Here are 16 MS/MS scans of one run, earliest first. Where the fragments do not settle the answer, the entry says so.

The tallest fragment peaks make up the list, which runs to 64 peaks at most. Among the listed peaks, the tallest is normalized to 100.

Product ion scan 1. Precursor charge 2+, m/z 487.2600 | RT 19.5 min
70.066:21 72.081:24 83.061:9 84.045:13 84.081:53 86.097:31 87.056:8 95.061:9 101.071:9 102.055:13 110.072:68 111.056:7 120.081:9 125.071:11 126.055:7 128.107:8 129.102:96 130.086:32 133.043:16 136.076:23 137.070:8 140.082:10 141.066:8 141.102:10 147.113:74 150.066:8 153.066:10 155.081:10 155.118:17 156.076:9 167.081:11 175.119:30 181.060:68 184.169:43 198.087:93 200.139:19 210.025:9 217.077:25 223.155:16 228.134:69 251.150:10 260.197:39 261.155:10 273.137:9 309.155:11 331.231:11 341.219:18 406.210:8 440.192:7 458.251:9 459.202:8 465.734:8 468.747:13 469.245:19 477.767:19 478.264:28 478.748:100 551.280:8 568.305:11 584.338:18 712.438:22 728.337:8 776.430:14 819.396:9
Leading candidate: (+26)-KGQEVC(cam)VK
Confidence in the match: 0.80
Other candidates: none in contention
Interpreted peaks:
m/z 72.08: V immonium
m/z 84.05: E-H2O immonium
m/z 84.08: K-NH3 immonium
m/z 101.07: Q immonium
m/z 102.06: E immonium
m/z 129.10: y1-H2O
m/z 130.09: y1-NH3
m/z 133.04: C(cam) immonium
m/z 147.11: y1
m/z 155.12: b1
m/z 309.16: y5-NH3^2+
m/z 406.21: y3
m/z 469.25: b4
m/z 478.26: parent-H2O^2+
m/z 478.75: parent-NH3^2+
m/z 551.28: b5-NH3
m/z 568.31: b5
m/z 728.34: b6
m/z 819.40: y7

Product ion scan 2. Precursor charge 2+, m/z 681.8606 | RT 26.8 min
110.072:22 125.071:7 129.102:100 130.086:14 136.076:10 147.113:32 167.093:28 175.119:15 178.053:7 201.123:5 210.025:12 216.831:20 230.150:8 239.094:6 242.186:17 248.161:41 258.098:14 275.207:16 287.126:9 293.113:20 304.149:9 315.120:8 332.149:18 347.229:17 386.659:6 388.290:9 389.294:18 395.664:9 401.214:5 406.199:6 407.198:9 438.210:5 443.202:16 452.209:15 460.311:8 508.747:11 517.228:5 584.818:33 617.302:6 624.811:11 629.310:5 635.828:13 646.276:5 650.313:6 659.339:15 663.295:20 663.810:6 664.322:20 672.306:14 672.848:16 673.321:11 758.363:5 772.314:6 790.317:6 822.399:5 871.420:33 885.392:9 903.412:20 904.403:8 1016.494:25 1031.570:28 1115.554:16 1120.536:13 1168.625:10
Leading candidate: unidentified

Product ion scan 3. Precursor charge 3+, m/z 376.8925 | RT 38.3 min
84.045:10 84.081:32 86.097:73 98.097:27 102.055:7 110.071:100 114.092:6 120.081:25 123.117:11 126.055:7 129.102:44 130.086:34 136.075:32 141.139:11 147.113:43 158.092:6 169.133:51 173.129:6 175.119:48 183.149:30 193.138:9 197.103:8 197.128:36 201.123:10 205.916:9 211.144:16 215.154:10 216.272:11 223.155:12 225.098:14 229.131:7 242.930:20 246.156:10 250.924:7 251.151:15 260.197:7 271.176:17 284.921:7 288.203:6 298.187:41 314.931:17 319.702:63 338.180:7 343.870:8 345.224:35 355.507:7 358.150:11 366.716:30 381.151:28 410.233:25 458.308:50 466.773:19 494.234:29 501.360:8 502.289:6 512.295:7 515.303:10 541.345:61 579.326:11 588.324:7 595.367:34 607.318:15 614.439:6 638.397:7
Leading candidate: (+26)-VALSHHLVAR
Confidence in the match: 0.80
Other candidates: none in contention
Interpreted peaks:
m/z 86.10: L/I immonium
m/z 98.10: a1
m/z 110.07: H immonium
m/z 158.09: y1-NH3
m/z 169.13: a2
m/z 173.13: int. LS-CO
m/z 175.12: y1
m/z 197.10: int. SH-CO
m/z 197.13: b2
m/z 201.12: int. LS
m/z 223.16: int. HL-CO
m/z 225.10: int. SH
m/z 229.13: y2-NH3
m/z 246.16: y2
m/z 251.15: int. HL
m/z 298.19: y5^2+
m/z 338.18: int. LSH
m/z 345.22: y3
m/z 366.72: y6^2+
m/z 410.23: y7^2+
m/z 458.31: y4
m/z 466.77: y8^2+
m/z 502.29: y9^2+
m/z 595.37: y5

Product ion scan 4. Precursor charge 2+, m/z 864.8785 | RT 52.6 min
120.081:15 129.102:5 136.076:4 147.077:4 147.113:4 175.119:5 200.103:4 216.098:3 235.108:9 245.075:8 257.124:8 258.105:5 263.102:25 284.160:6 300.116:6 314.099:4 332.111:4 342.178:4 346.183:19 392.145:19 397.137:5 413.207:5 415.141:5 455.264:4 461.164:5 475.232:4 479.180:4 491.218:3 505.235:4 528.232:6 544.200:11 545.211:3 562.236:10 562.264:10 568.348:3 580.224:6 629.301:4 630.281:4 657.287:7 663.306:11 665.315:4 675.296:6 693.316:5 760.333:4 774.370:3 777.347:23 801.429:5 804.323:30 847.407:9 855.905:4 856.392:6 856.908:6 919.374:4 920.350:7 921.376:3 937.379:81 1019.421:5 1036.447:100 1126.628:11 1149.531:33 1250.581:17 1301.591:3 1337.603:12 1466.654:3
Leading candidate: no reliable match

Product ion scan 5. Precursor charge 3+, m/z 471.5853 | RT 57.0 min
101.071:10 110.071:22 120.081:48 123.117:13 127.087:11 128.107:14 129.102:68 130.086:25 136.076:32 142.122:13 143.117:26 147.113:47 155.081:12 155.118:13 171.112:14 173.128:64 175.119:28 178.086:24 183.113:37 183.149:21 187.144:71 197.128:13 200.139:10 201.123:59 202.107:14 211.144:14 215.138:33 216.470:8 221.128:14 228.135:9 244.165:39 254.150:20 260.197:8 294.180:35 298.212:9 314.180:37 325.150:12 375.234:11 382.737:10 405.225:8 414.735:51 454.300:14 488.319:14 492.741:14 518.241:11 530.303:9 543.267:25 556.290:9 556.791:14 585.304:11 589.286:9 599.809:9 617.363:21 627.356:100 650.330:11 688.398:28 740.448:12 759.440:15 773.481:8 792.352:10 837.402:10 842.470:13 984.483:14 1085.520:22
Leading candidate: ITITFQD(cam)KDFK
Confidence in the match: 0.30
Other candidates: ITITFQDKD(cam)FK - 0.30; ITITFQDK(cam)DFK - 0.10
Interpreted peaks under the best match:
m/z 101.07: Q immonium
m/z 120.08: F immonium
m/z 129.10: y1-H2O
m/z 130.09: y1-NH3
m/z 147.11: y1
m/z 187.14: a2
m/z 197.13: b2-H2O
m/z 215.14: b2
m/z 294.18: y2
m/z 492.74: y7^2+
m/z 543.27: y8^2+
m/z 599.81: y9^2+
m/z 650.33: y10^2+
m/z 837.40: y6
m/z 984.48: y7
m/z 1085.52: y8

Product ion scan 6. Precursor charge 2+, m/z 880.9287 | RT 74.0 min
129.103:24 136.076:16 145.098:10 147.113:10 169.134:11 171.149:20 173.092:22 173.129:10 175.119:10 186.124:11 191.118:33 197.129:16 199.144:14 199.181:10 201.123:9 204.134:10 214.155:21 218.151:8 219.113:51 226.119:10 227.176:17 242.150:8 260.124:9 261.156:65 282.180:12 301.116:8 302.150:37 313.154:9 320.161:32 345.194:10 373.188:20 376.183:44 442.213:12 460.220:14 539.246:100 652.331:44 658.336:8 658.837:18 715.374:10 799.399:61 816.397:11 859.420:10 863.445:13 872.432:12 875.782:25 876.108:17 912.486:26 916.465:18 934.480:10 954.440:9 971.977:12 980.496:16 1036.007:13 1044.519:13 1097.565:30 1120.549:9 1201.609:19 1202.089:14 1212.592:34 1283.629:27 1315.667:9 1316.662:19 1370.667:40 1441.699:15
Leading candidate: FATASADGQIFIYD(cam)GK
Confidence in the match: 0.70
Other candidates: none in contention
Interpreted peaks:
m/z 129.10: y1-H2O
m/z 136.08: Y immonium
m/z 145.10: int. AT-CO
m/z 147.11: y1
m/z 173.09: int. AT
m/z 186.12: y2-H2O
m/z 191.12: a2
m/z 204.13: y2
m/z 214.16: int. QI-CO
m/z 219.11: b2
m/z 242.15: int. QI
m/z 260.12: int. TAS
m/z 301.12: int. DGQ
m/z 302.15: b3-H2O
m/z 320.16: b3
m/z 373.19: b4-H2O
m/z 376.18: y3
m/z 460.22: b5-H2O
m/z 539.25: y4
m/z 652.33: y5
m/z 799.40: y6
m/z 912.49: y7
m/z 1097.57: y9
m/z 1212.59: y10
m/z 1283.63: y11
m/z 1370.67: y12
m/z 1441.70: y13

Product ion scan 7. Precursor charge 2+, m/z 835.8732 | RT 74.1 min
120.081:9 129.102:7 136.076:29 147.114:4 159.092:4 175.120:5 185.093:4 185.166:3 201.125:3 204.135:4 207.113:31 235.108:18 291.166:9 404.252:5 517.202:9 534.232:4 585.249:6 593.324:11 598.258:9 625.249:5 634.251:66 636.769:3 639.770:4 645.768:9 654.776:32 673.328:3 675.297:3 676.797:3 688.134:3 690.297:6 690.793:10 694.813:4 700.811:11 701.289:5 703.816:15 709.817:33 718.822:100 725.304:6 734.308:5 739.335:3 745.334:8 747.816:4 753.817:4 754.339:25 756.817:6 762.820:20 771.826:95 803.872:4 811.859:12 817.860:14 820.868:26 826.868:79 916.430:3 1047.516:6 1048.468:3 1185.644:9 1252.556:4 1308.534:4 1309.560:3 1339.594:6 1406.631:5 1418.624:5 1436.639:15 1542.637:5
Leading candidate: YAPSGFYIASGDISGK + a calcium ion in place of two protons (+37.947 Da) (site open)
Confidence in the match: 0.90
Other candidates: none in contention
From protein: WD repeat-containing protein 1 (Wdr1, O88342)
Organism: Mus musculus
Interpreted peaks:
m/z 120.08: F immonium
m/z 129.10: y1-H2O
m/z 136.08: Y immonium
m/z 147.11: y1
m/z 185.09: int. PS
m/z 201.13: int. IS
m/z 204.14: y2
m/z 207.11: a2
m/z 235.11: b2
m/z 291.17: y3
m/z 404.25: y4
m/z 701.29: y7
m/z 709.82: y14-H2O^2+
m/z 718.82: y14^2+
m/z 745.33: y15-H2O^2+
m/z 754.34: y15^2+
m/z 826.87: parent-H2O^2+
m/z 1048.47: y10
m/z 1252.56: y12
m/z 1339.59: y13
m/z 1418.62: y14-H2O
m/z 1436.64: y14

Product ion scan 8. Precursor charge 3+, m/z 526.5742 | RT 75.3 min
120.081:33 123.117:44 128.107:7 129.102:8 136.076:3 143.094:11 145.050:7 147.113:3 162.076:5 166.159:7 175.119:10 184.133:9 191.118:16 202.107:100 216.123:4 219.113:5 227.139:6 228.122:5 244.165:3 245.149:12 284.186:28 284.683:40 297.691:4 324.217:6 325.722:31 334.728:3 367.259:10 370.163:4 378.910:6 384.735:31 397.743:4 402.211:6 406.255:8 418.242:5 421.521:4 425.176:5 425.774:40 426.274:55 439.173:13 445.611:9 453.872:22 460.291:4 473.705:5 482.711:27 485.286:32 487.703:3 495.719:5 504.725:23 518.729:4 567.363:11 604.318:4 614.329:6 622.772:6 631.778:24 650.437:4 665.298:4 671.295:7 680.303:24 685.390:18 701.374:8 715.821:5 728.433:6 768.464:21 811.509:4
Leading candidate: FAPPEAPEPWSGVR with a calcium ion in place of two protons (+37.947 Da) (unlocalised)
Confidence in the match: 0.75
Other candidates: none in contention
Interpreted peaks:
m/z 120.08: F immonium
m/z 175.12: y1
m/z 191.12: a2
m/z 219.11: b2
m/z 418.24: y4
m/z 421.52: y11^3+
m/z 453.87: y12^3+
m/z 518.73: y9^2+
m/z 604.32: y5
m/z 622.77: y11-H2O^2+
m/z 631.78: y11^2+
m/z 671.30: y12-H2O^2+
m/z 680.30: y12^2+
m/z 701.37: y6
m/z 715.82: y13^2+

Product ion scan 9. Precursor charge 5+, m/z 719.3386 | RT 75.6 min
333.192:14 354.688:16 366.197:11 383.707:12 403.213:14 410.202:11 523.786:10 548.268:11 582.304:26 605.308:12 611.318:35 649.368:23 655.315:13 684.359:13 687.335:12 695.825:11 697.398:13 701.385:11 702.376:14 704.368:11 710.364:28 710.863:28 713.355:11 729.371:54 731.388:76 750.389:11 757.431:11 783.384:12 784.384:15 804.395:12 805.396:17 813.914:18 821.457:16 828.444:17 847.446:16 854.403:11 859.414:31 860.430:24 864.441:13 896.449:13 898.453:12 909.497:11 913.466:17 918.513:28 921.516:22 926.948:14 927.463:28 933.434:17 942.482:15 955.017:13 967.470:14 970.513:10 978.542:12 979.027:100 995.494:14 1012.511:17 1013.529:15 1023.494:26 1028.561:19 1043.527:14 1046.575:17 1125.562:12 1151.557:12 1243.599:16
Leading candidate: no reliable match

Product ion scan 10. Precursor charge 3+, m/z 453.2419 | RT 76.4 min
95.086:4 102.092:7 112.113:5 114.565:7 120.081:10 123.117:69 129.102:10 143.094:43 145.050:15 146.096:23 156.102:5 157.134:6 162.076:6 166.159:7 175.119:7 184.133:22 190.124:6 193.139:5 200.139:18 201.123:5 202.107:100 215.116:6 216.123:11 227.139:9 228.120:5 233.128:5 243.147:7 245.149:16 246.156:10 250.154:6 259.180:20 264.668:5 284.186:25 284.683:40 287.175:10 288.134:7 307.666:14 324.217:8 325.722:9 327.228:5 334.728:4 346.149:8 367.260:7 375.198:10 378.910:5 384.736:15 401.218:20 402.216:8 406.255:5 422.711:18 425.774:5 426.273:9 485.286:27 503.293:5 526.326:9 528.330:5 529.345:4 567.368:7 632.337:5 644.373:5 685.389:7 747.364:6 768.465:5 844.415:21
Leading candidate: (+26)-IFNIPDEKEAR
Confidence in the match: 0.80
Other candidates: none in contention
Interpreted peaks:
m/z 112.11: a1
m/z 120.08: F immonium
m/z 175.12: y1
m/z 243.15: y4-H2O^2+
m/z 246.16: y2
m/z 259.18: a2
m/z 287.18: b2
m/z 307.67: y5-H2O^2+
m/z 375.20: y3
m/z 401.22: b3
m/z 422.71: y7^2+
m/z 485.29: y4-H2O
m/z 503.29: y4
m/z 632.34: y5
m/z 747.36: y6
m/z 844.42: y7

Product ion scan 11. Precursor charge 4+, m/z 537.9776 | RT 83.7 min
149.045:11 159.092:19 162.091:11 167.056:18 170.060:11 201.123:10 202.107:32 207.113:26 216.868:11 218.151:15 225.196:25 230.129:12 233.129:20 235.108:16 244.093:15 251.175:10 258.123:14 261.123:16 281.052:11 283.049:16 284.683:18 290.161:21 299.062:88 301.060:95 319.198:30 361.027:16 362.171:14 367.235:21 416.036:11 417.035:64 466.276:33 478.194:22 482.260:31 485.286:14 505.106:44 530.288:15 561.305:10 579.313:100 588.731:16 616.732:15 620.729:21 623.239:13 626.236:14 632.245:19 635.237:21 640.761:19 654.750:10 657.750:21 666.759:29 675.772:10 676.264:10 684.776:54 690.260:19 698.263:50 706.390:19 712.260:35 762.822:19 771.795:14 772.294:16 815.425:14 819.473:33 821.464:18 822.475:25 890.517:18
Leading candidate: YAQDFGVVEESC(cam)FPYTAK with a calcium ion in place of two protons (+37.947 Da) (unlocalised)
Confidence in the match: 0.90
Other candidates: none in contention
From protein: Dipeptidyl peptidase 1 (Ctsc, P97821)
Organism: Mus musculus
Interpreted peaks:
m/z 201.12: y2-NH3
m/z 207.11: a2
m/z 218.15: y2
m/z 235.11: b2
m/z 290.16: y5^2+
m/z 319.20: y3
m/z 362.17: int. PYT
m/z 478.19: b4
m/z 482.26: y4
m/z 561.31: y5-H2O
m/z 579.31: y5
m/z 626.24: y10-H2O^2+
m/z 635.24: y10^2+
m/z 675.77: y11-H2O^2+
m/z 676.26: y11-NH3^2+
m/z 684.78: y11^2+
m/z 762.82: y13^2+

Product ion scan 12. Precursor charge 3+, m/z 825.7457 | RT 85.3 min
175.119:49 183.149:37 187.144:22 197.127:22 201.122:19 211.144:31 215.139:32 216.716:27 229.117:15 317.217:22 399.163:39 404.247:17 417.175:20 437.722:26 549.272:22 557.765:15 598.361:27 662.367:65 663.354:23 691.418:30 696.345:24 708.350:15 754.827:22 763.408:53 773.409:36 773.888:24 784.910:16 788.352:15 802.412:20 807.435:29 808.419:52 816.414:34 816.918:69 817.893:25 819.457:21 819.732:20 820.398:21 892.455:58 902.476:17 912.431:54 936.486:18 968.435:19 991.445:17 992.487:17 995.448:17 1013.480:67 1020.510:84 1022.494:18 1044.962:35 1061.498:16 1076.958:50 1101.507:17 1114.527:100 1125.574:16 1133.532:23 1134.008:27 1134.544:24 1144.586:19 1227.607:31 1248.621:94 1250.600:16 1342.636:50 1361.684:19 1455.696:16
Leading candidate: RIQEITEQLDITTSEYEKEK with a sodium ion in place of a proton (+21.982 Da); the site is not settled
Confidence in the match: 0.90
Other candidates: none in contention
From protein: 60 kDa heat shock protein, mitochondrial (Hspd1, P63038)
Organism: Mus musculus
Interpreted peaks:
m/z 187.14: int. IT-CO
m/z 197.13: int. IT-H2O
m/z 201.12: int. LD-CO
m/z 215.14: int. IT
m/z 229.12: int. LD
m/z 404.25: y3
m/z 437.72: b7-H2O^2+
m/z 549.27: b4
m/z 557.77: y9^2+
m/z 662.37: b5
m/z 763.41: b6
m/z 773.41: b13-H2O^2+
m/z 773.89: b13-NH3^2+
m/z 816.92: b14-H2O^2+
m/z 819.73: parent-H2O^3+
m/z 892.46: b7
m/z 912.43: y7
m/z 1013.48: y8
m/z 1020.51: b8
m/z 1114.53: y9
m/z 1227.61: y10
m/z 1248.62: b10
m/z 1342.64: y11
m/z 1361.68: b11

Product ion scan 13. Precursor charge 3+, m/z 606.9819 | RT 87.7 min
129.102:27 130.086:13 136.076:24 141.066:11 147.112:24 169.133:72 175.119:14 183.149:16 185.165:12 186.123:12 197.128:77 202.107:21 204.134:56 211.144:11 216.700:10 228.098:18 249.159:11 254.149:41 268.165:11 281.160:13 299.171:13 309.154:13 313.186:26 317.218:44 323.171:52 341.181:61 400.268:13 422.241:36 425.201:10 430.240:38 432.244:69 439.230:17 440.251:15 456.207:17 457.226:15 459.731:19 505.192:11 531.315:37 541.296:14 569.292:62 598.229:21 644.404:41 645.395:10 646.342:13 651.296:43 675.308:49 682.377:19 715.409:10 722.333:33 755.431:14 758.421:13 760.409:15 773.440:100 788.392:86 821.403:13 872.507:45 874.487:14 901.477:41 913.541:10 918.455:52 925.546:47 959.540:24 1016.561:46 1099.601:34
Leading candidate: (ac)-FAREEIIPVAPEYDK
Confidence in the match: 0.65
Other candidates: none in contention
Interpreted peaks:
m/z 129.10: y1-H2O
m/z 130.09: y1-NH3
m/z 136.08: Y immonium
m/z 147.11: y1
m/z 268.17: int. PVA
m/z 425.20: y3
m/z 459.73: y8^2+
m/z 505.19: int. PEYD
m/z 651.30: y5
m/z 675.31: b5
m/z 722.33: y6
m/z 788.39: b6
m/z 821.40: y7
m/z 901.48: b7
m/z 918.46: y8

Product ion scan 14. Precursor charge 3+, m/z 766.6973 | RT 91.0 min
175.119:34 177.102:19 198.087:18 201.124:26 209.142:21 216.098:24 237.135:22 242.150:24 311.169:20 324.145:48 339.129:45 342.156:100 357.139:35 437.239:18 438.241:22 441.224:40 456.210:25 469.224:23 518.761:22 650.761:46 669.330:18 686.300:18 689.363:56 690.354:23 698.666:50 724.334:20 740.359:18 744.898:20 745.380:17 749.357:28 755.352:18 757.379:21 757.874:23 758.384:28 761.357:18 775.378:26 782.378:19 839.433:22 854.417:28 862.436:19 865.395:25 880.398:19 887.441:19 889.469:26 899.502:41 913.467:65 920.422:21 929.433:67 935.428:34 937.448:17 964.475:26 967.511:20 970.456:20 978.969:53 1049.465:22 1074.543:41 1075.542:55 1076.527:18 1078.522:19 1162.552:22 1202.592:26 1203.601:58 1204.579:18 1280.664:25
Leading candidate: GFHVVEVTYDDVPIPNSPFK and a calcium ion in place of two protons (+37.947 Da), position not fixed by the fragments
Confidence in the match: 0.40
Other candidates: none in contention
Interpreted peaks:
m/z 177.10: a2
m/z 324.15: b3-H2O
m/z 342.16: b3
m/z 441.22: b4
m/z 650.76: b11^2+
m/z 669.33: b6
m/z 689.36: y6
m/z 698.67: y18^3+
m/z 899.50: y8
m/z 920.42: y16-H2O^2+
m/z 929.43: y16^2+
m/z 970.46: y17-NH3^2+
m/z 978.97: y17^2+

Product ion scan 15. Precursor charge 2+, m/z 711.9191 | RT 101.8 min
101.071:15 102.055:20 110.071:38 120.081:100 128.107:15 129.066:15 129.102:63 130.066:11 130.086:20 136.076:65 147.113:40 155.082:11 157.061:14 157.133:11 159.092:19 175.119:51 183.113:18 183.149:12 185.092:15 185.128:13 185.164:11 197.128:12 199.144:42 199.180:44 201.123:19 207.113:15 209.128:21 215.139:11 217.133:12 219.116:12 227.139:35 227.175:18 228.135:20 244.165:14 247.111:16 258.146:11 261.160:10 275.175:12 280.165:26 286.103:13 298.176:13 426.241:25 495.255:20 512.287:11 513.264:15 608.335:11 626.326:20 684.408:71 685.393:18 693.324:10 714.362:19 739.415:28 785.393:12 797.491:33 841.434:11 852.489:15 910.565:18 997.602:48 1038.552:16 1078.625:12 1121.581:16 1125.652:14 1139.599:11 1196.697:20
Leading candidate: (+26)-VTAQSIIPGILER
Confidence in the match: 0.85
Other candidates: none in contention
Precursor error: -0.4 ppm
From protein: Clustered mitochondria protein homolog (Cluh, Q5SW19)
Organism: Mus musculus
Interpreted peaks:
m/z 101.07: Q immonium
m/z 102.06: E immonium
m/z 175.12: y1
m/z 199.14: a2
m/z 209.13: b2-H2O
m/z 227.14: b2
m/z 280.17: b3-H2O
m/z 298.18: b3
m/z 426.24: b4
m/z 495.26: b5-H2O
m/z 513.26: b5
m/z 608.34: b6-H2O
m/z 684.41: y6
m/z 797.49: y7
m/z 910.57: y8
m/z 997.60: y9
m/z 1125.65: y10
m/z 1196.70: y11

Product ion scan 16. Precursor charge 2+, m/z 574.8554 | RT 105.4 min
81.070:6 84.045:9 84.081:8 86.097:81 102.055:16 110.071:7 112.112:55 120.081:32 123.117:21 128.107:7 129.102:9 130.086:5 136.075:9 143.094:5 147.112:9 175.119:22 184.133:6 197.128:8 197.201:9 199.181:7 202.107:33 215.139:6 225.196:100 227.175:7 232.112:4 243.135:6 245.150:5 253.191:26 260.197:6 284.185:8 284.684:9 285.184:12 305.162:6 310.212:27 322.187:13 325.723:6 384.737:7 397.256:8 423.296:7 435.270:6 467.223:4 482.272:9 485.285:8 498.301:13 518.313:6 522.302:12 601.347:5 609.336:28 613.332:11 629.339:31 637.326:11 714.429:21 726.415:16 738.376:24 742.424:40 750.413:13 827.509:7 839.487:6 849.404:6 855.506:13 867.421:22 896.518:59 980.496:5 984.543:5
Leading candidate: (+26)-ILGLLDTHLK
Confidence in the match: 0.60
Other candidates: none in contention
Interpreted peaks:
m/z 84.08: K-NH3 immonium
m/z 86.10: L/I immonium
m/z 110.07: H immonium
m/z 112.11: a1
m/z 129.10: y1-H2O
m/z 130.09: y1-NH3
m/z 147.11: y1
m/z 199.18: int. LL-CO
m/z 225.20: a2
m/z 227.18: int. LL
m/z 253.19: b2
m/z 260.20: y2
m/z 310.21: b3
m/z 397.26: y3
m/z 423.30: b4
m/z 467.22: int. LDTH
m/z 498.30: y4
m/z 613.33: y5
m/z 726.42: y6
m/z 839.49: y7
m/z 896.52: y8

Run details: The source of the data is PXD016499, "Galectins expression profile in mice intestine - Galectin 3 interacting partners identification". Sample source (organism): Mus musculus. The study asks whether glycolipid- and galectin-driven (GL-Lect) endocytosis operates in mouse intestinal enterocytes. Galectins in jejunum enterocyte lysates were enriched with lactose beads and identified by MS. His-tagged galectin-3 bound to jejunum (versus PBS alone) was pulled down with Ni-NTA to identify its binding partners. The sample: strain: C57BL/6; material: jejunum enterocytes. The proteins were cleaved with trypsin. Peptides were fragmented with HCD.